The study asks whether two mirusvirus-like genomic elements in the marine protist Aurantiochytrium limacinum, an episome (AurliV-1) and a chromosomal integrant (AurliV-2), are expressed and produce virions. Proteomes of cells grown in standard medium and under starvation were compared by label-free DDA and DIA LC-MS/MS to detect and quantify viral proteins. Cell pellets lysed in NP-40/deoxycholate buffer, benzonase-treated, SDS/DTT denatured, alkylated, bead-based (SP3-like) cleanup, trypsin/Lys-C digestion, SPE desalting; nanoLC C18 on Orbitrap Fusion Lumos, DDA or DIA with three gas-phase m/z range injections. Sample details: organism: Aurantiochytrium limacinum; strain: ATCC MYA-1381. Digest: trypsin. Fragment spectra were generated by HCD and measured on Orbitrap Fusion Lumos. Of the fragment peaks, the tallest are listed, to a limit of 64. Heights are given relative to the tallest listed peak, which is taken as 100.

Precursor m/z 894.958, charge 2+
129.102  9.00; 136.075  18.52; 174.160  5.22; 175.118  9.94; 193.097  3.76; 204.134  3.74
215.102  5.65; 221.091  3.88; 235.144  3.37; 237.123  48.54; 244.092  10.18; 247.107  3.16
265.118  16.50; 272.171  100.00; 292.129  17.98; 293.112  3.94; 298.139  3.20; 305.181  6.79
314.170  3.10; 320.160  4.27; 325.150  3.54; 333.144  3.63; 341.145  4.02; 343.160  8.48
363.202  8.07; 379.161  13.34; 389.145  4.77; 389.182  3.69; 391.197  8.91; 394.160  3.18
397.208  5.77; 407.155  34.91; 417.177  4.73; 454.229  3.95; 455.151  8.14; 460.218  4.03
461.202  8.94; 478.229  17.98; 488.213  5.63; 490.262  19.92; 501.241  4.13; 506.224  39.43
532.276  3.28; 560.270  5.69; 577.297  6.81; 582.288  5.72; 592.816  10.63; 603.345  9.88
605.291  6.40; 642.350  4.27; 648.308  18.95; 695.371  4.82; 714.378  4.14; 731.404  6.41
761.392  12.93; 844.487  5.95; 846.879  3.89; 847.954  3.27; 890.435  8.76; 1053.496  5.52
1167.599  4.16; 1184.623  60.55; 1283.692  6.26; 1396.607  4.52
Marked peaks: 204.134 -> y2+ +GK, 305.181 -> y3+ +T, 490.262 -> y5+ +GQ, 603.345 -> y6+ +I, 731.404 -> y7+ +Q, 844.487 -> y8+ +L, 1184.623 -> y11+ +PNE, 592.816 -> y11++, 1283.692 -> y12+ +V, 642.350 -> y12++, 215.102 -> b2+ +VD, 343.160 -> b4+ +AG, 506.224 -> b5+ +Y, 605.291 -> b6+ +V, 129.102 -> y1-H2O+, 714.378 -> y7-NH3+, 1167.599 -> y11-NH3+, 325.150 -> b4-H2O+, 488.213 -> b5-H2O+, 478.229 -> a5+, 577.297 -> a6+, 244.092 -> int(DAG), 292.129 -> int(AGY), 320.160 -> int(GYV), 341.145 -> int(PNE), 391.197 -> int(AGYV), 407.155 -> int(DAGY), 454.229 -> int(PNEL), 582.288 -> int(PNELQ), 695.371 -> int(PNELQI), 136.075 -> Imm-Y
Possible peptides:
  VDAGYVPNELQIGQTGK - 99%
Chemical formula: C78H125N21O27
Theoretical neutral mass: 1787.9054 Da
Intensity explained: 51%
Bonds covered: 10 of 16